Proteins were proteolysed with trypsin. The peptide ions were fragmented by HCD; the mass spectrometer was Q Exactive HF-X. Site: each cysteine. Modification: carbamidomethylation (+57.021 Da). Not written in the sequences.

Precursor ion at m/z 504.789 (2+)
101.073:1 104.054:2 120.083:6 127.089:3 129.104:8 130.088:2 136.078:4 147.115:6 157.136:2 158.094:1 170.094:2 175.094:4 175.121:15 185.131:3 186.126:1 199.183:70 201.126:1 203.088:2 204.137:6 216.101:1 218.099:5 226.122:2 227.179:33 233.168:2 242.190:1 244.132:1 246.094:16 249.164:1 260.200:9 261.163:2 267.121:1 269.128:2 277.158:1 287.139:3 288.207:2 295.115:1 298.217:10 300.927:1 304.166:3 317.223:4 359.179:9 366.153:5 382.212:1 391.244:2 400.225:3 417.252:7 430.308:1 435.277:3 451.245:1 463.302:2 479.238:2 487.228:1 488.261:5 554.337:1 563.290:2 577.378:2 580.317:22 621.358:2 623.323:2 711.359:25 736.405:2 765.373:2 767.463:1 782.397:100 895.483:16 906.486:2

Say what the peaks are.
y(1) +R at 175.121, y(2) +E at 304.166, y(3) +L at 417.252, y(4) +Y at 580.317, y(5) +M at 711.359, y(6) +A at 782.397, y(7) +L at 895.483, b(2) +LL at 227.179, b(3) +A at 298.217, y(1)-NH3 at 158.094, y(2)-NH3 at 287.139, y(3)-NH3 at 400.225, y(4)-NH3 at 563.290, y(6)-NH3 at 765.373, a(2) at 199.183, internal LA-CO at 157.136, internal AM-CO at 175.094, internal LA at 185.131, internal AM at 203.088, internal YL-CO at 249.164, internal MY-CO at 267.121, internal YL at 277.158, internal MY at 295.115, internal AMY at 366.153, internal LAMY at 479.238, imm M at 104.054, imm Y at 136.078

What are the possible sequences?
* LLAMYLER [near certain, 99%]